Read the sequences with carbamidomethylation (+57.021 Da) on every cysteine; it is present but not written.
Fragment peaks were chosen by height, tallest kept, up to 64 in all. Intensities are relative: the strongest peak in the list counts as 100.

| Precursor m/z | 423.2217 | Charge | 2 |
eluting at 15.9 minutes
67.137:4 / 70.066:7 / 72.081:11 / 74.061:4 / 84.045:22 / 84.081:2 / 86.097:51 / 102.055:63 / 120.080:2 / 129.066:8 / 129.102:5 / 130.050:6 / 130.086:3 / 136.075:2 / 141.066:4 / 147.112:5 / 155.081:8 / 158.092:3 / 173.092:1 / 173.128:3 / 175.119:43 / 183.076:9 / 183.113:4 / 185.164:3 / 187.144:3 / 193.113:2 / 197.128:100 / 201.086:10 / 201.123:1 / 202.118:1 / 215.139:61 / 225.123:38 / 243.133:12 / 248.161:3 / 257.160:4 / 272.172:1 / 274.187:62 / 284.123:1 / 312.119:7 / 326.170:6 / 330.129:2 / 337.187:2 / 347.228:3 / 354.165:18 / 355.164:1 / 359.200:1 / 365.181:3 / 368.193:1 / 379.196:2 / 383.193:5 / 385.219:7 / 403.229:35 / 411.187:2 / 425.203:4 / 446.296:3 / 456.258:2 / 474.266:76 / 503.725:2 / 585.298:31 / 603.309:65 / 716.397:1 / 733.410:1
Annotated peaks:
  175.119 y1
  274.187 y2
  403.229 y3
  474.266 y4
  603.309 y5
  716.397 y6
  243.133 b2
  158.092 y1-NH3
  257.160 y2-NH3
  385.219 y3-H2O
  456.258 y4-H2O
  585.298 y5-H2O
  225.123 b2-H2O
  354.165 b3-H2O
  425.203 b4-H2O
  102.055 a1
  215.139 a2
  173.092 int(EA-CO)
  183.076 int(EA-H2O)
  201.086 int(EA)
  312.119 int(EAE-H2O)
  330.129 int(EAE)
  72.081 immonium V
  84.045 immonium E-H2O
  86.097 immonium L/I
Ranked matches:
  ELEAEVR [0.99]
Mods: none | Formula: C35H60N10O14 | Calculated mass: 844.4290 Da | Matched intensity: 75% | Order not shown by the fragments: none

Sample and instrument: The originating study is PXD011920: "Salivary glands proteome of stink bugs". Salivary glands of four mature females per species dissected, sonicated in extraction buffer, centrifuged; reduced, alkylated, 2D Clean-Up Kit, in-solution trypsin digestion; nanoLC-ESI Q Exactive Plus, positive mode. Sample conditions: material: salivary glands (mature females); extract: soluble protein, trypsin digest. Cleavage enzyme: trypsin. Recorded on Q Exactive Plus.